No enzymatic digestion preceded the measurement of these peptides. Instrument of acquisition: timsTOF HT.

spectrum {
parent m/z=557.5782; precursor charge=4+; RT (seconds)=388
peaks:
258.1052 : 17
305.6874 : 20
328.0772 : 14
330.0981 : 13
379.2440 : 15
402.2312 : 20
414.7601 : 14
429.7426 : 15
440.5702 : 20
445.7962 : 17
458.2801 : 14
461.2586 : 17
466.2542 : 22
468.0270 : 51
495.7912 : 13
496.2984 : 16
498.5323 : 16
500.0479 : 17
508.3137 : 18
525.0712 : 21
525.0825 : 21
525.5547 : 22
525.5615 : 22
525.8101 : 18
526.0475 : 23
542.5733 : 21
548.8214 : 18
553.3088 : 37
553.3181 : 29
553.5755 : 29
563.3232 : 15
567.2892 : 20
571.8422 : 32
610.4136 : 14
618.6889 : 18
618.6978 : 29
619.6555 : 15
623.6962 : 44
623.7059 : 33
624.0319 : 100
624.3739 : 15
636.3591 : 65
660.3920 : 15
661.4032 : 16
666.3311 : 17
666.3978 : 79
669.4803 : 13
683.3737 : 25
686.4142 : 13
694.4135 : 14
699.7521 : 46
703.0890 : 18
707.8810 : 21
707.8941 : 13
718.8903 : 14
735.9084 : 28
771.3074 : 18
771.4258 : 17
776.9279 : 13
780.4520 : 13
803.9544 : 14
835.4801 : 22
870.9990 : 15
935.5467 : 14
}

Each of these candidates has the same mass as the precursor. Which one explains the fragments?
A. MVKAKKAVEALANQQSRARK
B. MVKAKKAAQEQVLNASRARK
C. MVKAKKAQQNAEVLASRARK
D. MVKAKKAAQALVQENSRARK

Option B: MVKAKKAAQEQVLNASRARK. Matched b and y ions by option: 7 for A, 11 for B, 7 for C and 9 for D.

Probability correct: 99%
Annotated peaks:
379.2440 → b7++
414.7601 → b8++
458.2801 → y8++
468.0270 → y17++++
500.0479 → y18++++
553.3181 → precursor-NH3++++
563.3232 → y10-NH3++
571.8422 → y10++
618.6889 → b17+++
623.6962 → y17+++
636.3591 → y11++
666.3978 → y18+++
735.9084 → y13++
771.4258 → y14++
835.4801 → y15++